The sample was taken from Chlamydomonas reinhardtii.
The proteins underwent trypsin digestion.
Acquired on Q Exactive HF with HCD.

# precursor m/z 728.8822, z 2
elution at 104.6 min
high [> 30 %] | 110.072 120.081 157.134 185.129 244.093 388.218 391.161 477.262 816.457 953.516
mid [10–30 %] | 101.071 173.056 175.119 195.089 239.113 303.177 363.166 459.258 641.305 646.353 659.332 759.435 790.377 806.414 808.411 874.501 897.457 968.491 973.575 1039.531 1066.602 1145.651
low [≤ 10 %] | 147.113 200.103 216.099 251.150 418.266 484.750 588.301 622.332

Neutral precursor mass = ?
1455.750 Da, found by subtracting 1.00728 from the m/z and multiplying the difference by 2.

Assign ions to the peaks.
imm H 110.072 | imm F 120.081 | b2+ 173.056 | y1+ 175.119 | internal-HG 195.089 | a3+ 216.099 | b3+ 244.093 | internal-IH 251.150 | y3+ 303.177 | a4+ 363.166 | b4+ 391.161 | y9++ 477.262 | b6+ 641.305 | y6+ 646.353 | y7+ 759.435 | y8+ 816.457 | y9+ 953.516 | y10+ 1066.602

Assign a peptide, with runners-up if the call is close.
DGAFIHGLTLEGAR
Posterior probability: 0.99
Probably co-isolated: AQFVHSGGLAAVQQMAEAPGSK, charge 3, m/z 728.70; its peaks: y1+ 147.113 | b2+ 200.103 | y4+ 388.218 | y5+ 459.258 | y6+ 588.301 | y7+ 659.332 | y8+ 790.377 | b9+ 897.457 | b10+ 968.491 | b11+ 1039.531